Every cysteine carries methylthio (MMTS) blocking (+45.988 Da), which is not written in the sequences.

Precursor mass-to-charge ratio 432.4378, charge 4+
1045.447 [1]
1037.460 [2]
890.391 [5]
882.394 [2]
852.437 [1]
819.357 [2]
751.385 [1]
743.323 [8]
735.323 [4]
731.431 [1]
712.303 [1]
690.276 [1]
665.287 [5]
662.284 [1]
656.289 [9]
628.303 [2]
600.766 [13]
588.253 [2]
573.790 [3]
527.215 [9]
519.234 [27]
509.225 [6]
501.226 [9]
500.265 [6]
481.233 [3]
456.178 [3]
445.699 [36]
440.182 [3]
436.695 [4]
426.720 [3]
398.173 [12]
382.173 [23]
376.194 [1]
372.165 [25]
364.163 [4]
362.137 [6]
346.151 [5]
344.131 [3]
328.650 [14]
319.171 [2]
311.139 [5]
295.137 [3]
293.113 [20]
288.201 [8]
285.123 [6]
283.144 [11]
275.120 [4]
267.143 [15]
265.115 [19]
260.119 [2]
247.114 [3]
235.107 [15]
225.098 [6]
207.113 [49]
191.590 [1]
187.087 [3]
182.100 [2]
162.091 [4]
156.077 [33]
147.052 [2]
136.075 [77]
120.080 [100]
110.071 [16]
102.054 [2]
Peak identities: 102.054 [imm. E]; 110.071 [imm. H]; 120.080 [imm. F]; 136.075 [imm. Y]; 156.077 [y1]; 191.590 [y3²⁺]; 207.113 [a2]; 225.098 [internal SH]; 235.107 [b2]; 260.119 [y4²⁺]; 283.144 [internal FY-CO]; 285.123 [y2]; 293.113 [internal YE]; 311.139 [internal FY]; 328.650 [y5²⁺]; 364.163 [y3-H2O]; 372.165 [y6²⁺]; 382.173 [y3]; 398.173 [b3]; 436.695 [y7-H2O²⁺]; 440.182 [internal FYE]; 445.699 [y7²⁺]; 456.178 [internal YEY]; 501.226 [y4-H2O]; 509.225 [internal FSHH]; 519.234 [y4]; 527.215 [b4]; 600.766 [y9²⁺]; 656.289 [y5]; 662.284 [a5]; 665.287 [y10²⁺]; 690.276 [b5]; 743.323 [y6]; 890.391 [y7]; 1037.460 [y8]
Sequences that fit: {"SFYEYFFSHHPEH": 0.99}
Modifications: none
Elemental formula: C84H99N19O22
Calculated monoisotopic mass: 1725.7212 Da
Intensity explained: 83%
Cleavages seen: 11 of 12
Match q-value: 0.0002
From protein: Myoglobin-1 (myb-1, G3C8V8)
Protein positions: 49-61
Observed mass: 1725.722 Da
Cleavage: one end was not made by the enzyme
Order not shown by the fragments: S1-F2

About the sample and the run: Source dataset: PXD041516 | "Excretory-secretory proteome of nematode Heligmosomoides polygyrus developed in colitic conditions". The sample is from Heligmosomoides polygyrus bakeri. Experimental condition: material: excretory-secretory products; time: L4 stage (6 days post infection). Enzyme used for proteolysis: trypsin. Analysis was carried out on LTQ Orbitrap Elite.